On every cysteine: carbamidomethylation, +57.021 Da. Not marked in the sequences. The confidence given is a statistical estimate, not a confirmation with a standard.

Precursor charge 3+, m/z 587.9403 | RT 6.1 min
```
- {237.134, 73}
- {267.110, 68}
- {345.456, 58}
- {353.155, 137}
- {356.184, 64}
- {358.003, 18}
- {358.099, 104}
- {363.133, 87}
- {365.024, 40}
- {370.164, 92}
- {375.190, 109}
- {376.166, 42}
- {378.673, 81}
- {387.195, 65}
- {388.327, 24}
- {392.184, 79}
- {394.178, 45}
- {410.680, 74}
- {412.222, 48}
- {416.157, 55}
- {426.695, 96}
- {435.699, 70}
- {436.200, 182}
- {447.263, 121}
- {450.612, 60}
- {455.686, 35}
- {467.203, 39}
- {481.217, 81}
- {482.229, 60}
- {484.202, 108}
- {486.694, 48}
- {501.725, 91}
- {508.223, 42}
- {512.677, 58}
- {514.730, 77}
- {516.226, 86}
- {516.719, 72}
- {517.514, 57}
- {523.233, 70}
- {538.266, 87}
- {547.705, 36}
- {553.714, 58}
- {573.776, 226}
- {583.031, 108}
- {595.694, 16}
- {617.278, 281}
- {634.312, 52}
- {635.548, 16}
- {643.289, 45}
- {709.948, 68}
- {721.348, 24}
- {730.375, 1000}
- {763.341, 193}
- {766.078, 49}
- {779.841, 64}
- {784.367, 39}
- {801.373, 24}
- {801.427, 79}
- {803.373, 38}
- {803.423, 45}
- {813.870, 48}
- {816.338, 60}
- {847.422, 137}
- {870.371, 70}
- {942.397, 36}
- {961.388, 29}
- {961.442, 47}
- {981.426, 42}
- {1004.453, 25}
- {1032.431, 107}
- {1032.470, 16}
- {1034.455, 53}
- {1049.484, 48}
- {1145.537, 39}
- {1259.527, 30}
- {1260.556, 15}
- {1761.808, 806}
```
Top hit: HVHENPSCAPGEKDGK
P(correct): 80%
Measured neutral mass: 1760.799 Da
Ion assignments: 237.134 is b2 | 356.184 is b3-H2O | 392.184 is b7-H2O^2 | 412.222 is PGEK internal | 447.263 is y4 | 481.217 is y9^2 | 516.226 is y10-NH3^2 | 516.719 is b9^2 | 617.278 is b5 | 730.375 is y7 | 763.341 is y14^2 | 779.841 is b14^2 | 801.373 is b7 | 961.388 is b8 | 961.442 is y9 | 1032.431 is b9 | 1145.537 is y11 | 1761.808 is precursor

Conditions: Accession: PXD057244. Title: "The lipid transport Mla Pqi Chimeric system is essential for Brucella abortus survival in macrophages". The sample comes from Brucella abortus. Proteolysis: trypsin. The experiment used timsTOF Pro as its mass spectrometer.